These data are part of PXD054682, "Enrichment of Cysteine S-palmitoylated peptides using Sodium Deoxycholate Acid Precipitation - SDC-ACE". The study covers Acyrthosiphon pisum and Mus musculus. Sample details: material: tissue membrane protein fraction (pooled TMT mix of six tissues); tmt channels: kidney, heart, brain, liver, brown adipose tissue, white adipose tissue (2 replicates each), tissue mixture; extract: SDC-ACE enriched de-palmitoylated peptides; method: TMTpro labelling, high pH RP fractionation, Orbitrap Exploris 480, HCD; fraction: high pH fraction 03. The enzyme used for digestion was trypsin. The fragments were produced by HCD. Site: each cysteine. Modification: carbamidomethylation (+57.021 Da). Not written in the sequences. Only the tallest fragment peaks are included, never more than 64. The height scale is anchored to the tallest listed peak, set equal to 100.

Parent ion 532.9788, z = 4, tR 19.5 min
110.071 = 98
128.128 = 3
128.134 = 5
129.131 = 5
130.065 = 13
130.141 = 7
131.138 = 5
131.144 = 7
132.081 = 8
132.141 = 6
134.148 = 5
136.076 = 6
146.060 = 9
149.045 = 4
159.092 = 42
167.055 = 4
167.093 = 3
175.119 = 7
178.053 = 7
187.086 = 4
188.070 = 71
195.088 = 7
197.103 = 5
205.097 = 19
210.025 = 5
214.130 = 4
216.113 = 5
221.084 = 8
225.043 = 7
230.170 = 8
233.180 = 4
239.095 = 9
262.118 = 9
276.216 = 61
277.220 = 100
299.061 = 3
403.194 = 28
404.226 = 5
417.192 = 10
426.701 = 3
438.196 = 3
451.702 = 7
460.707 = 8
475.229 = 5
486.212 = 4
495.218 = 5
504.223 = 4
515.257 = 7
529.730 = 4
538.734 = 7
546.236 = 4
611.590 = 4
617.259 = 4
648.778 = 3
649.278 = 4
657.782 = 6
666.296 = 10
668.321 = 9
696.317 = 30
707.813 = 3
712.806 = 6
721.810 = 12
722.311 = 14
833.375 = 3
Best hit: GRHGSGSGHSSSYGQHGSGSGW - 90%
Mods: none | Calculated mass: 2127.8855 Da | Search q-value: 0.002 | Source protein: Hornerin (HRNR, Q86YZ3) | Protein's organism: Homo sapiens | Neutral mass: 2127.886 Da | Cleavage: one end was not made by the enzyme
Peak labels:
  110.071 H immonium
  136.076 Y immonium
  159.092 W immonium
  167.093 b_3-H2O++
  187.086 y_1-H2O
  197.103 b_2-NH3
  205.097 y_1
  214.130 b_2
  262.118 y_2
  417.192 b_9++
  451.702 b_10-H2O++
  460.707 b_10++
  486.212 int YGQH
  495.218 b_11-H2O++
  504.223 b_11++
  538.734 b_12-H2O++
  546.236 b_17+++
  657.782 b_14++
  668.321 a_8
  696.317 b_8
  712.806 b_15-H2O++
  721.810 b_15++
  722.311 b_15++ iso1
  833.375 b_9